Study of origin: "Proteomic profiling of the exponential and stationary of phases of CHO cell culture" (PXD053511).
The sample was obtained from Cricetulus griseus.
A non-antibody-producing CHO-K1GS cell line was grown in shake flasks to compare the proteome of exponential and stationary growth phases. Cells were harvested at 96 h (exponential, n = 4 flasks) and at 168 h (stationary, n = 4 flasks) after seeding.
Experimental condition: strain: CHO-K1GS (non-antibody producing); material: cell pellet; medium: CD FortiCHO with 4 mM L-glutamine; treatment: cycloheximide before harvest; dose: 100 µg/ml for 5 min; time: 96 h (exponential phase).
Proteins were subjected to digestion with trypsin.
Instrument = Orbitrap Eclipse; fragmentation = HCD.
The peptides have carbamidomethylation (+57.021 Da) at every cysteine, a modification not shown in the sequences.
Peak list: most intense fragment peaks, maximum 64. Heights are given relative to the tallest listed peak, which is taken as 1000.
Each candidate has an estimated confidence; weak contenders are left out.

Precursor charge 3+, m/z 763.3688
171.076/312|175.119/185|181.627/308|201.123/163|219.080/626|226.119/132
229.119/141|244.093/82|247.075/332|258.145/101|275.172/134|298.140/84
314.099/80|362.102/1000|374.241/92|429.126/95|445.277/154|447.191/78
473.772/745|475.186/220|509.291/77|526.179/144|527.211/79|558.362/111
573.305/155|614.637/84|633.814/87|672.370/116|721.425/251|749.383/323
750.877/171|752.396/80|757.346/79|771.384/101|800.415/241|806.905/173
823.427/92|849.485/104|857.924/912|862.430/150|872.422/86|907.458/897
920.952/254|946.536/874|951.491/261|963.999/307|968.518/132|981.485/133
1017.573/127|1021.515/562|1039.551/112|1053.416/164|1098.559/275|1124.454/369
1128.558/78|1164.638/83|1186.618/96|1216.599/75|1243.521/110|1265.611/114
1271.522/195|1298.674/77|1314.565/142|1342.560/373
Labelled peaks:
201.123 int DL-CO
219.080 a2
226.119 int PQ
229.119 int DL
247.075 b2
258.145 y2-NH3
275.172 y2
362.102 b3
374.241 y3
445.277 y4
447.191 a4
473.772 y8^2+
475.186 b4
509.291 y9^2+
558.362 y5
573.305 int PQYLA
672.370 int PQYLAV
721.425 y6
750.877 y13^2+
800.415 y14^2+
849.485 y7
857.924 y15^2+
907.458 y16^2+
946.536 y8
963.999 y17^2+
1017.573 y9
1021.515 y18^2+
1053.416 b9
1124.454 b10
1164.638 y10
1243.521 a11
1271.522 b11
1314.565 a12
1342.560 b12
Likeliest peptide: DMDLVDVNEAFAPQYLAVQK and a sodium ion in place of a proton (+21.982 Da), position not fixed by the fragments
Probability: 90%